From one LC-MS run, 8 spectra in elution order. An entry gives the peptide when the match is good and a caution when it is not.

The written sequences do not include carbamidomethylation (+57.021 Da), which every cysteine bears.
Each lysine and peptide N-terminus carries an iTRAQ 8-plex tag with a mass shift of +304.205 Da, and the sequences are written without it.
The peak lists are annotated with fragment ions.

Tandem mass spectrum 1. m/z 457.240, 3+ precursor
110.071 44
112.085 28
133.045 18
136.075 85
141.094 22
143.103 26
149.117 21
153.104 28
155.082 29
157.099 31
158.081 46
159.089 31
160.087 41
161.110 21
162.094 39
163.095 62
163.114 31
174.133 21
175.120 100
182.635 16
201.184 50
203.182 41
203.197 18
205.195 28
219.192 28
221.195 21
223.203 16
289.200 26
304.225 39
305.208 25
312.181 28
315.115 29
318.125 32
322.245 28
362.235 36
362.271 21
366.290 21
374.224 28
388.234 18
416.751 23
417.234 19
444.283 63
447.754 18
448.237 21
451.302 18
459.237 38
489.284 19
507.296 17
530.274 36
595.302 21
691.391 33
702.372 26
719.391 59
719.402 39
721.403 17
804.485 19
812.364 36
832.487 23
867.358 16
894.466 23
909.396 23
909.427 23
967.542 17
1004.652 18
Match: unknown

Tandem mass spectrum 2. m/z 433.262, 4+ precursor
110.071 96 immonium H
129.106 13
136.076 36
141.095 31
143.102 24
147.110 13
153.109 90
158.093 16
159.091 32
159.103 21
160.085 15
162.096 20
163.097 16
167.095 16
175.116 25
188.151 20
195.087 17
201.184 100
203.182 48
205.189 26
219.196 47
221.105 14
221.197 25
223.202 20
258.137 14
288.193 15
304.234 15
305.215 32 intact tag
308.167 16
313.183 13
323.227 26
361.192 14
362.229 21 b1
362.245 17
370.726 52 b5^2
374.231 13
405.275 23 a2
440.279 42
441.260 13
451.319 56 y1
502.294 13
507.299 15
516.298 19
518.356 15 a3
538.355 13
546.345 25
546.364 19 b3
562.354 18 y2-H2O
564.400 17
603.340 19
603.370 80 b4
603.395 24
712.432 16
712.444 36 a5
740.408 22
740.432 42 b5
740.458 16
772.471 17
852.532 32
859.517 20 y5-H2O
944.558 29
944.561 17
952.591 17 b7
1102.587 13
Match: GAIGHIVPTEK (toss-up)

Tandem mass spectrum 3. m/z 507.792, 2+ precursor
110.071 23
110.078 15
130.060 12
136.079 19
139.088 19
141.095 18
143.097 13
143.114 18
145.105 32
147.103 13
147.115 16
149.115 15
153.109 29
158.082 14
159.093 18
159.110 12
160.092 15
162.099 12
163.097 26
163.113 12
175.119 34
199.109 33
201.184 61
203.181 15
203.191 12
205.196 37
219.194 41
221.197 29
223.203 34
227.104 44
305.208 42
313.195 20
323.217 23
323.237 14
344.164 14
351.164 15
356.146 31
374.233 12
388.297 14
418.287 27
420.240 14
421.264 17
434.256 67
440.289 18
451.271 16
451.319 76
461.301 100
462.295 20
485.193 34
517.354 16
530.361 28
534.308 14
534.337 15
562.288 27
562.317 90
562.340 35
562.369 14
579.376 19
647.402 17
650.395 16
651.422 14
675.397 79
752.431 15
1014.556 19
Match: unknown

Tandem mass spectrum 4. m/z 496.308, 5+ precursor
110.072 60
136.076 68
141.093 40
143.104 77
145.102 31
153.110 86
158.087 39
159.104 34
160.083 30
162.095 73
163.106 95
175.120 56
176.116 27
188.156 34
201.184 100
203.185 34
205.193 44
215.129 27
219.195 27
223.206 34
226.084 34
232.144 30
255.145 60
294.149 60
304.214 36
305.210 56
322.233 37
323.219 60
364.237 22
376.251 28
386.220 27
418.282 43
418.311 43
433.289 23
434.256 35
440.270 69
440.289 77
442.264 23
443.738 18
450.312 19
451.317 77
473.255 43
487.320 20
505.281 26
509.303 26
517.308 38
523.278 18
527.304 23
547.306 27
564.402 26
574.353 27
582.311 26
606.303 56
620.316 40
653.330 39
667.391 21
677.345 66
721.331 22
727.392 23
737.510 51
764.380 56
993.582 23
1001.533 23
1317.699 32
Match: none found

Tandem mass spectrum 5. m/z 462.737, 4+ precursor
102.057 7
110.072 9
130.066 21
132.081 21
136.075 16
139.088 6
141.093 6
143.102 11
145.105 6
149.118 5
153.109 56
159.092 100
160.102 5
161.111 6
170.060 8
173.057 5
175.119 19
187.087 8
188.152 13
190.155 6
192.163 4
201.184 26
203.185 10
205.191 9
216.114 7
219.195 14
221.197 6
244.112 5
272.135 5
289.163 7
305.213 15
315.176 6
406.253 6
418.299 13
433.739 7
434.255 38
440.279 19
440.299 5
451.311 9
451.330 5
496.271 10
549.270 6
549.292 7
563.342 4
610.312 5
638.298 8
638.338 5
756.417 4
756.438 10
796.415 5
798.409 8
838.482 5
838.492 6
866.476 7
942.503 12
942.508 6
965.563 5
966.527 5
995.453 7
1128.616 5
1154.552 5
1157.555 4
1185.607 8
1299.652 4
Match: unassigned

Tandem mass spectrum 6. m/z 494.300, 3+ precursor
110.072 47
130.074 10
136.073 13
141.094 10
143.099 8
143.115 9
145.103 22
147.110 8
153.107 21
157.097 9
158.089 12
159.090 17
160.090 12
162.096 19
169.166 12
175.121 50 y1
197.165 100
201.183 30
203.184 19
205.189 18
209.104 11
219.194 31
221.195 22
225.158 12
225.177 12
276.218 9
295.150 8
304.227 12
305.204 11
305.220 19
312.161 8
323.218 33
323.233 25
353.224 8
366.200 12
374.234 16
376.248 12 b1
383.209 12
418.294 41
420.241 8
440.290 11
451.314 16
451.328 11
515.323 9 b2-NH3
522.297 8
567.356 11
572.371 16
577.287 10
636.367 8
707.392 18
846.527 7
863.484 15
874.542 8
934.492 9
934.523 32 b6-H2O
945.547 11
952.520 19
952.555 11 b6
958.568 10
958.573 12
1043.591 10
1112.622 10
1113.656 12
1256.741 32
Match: ARPEPPLQLR (long shot); or AFSRNSLLIR (long shot)

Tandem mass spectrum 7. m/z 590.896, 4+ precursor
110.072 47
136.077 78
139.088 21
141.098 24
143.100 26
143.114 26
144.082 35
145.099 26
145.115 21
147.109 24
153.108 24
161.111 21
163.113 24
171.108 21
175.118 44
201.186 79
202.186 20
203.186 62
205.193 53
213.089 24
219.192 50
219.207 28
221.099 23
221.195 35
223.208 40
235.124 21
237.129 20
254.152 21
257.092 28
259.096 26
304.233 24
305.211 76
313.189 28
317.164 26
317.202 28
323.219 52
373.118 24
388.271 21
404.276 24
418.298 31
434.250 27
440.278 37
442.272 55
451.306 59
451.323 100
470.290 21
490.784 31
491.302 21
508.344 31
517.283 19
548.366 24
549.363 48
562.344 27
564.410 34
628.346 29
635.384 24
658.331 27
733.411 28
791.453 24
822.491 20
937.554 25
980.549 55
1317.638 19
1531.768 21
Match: unidentified

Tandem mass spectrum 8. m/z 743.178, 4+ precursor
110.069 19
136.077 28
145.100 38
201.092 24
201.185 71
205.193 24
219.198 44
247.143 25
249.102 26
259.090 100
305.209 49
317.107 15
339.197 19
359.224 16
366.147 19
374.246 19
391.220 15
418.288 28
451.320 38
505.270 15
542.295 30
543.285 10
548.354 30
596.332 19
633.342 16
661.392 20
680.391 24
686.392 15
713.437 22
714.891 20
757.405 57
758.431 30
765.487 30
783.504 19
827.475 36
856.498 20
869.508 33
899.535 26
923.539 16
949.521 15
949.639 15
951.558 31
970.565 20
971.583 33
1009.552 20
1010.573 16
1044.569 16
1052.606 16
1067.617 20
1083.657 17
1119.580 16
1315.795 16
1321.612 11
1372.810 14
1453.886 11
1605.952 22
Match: none found

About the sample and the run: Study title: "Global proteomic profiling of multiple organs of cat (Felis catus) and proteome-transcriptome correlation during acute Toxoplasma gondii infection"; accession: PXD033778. Organism: Felis catus. Protease: trypsin. MS/MS acquired on TripleTOF 5600.